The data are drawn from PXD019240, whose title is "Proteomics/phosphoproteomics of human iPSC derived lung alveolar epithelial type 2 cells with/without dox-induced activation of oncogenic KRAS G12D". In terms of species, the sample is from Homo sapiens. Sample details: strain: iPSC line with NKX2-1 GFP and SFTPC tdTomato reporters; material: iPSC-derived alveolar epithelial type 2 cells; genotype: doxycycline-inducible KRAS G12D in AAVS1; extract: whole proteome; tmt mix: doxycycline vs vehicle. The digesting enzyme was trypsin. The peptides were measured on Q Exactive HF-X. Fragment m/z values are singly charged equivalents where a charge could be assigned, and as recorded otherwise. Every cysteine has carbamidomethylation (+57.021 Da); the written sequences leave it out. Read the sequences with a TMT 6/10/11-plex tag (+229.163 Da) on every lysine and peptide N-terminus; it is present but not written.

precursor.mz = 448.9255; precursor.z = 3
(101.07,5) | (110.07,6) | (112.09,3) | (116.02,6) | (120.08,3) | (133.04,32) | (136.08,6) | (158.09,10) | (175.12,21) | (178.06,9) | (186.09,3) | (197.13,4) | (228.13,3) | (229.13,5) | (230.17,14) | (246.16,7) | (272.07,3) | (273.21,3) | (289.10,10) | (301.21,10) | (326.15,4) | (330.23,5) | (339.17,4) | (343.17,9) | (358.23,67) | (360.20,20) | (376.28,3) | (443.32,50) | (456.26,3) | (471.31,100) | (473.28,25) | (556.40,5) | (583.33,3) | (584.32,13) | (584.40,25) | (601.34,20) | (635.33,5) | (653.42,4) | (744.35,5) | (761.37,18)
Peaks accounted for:
* 101.07 = imm(Q)
* 112.09 = imm(R-NH3)
* 133.04 = imm(C(cam))
* 158.09 = y1-NH3+
* 175.12 = y1+
* 186.09 = int NA
* 228.13 = int LN
* 229.13 = y2-NH3+
* 230.17 = tag ion
* 246.16 = y2+
* 273.21 = a1+
* 289.10 = int CQ
* 301.21 = b1+
* 330.23 = a2+
* 343.17 = y3-NH3+
* 358.23 = b2+
* 360.20 = y3+
* 443.32 = a3+
* 456.26 = y4-NH3+
* 471.31 = b3+
* 473.28 = y4+
* 556.40 = a4+
* 584.32 = y5-NH3+
* 584.40 = b4+
* 601.34 = y5+
* 744.35 = y6-NH3+
* 761.37 = y6+
Candidate: AGIICQLNAR
Chance of being right: 99%
Modifications: only the fixed ones | Formula: C54[13C]4H102N17[15N]O16S | Monoisotopic mass: 1343.7546 Da | Precursor mass error: +0.0 ppm | Matched intensity: 89% | Bond coverage: 9 of 9 | Protein match: DNA replication licensing factor MCM4 (MCM4, P33991) | Protein positions: 601-610 | Protein's organism: Homo sapiens | Measured neutral mass: 1343.755 Da | Order not fixed by the main ion series: none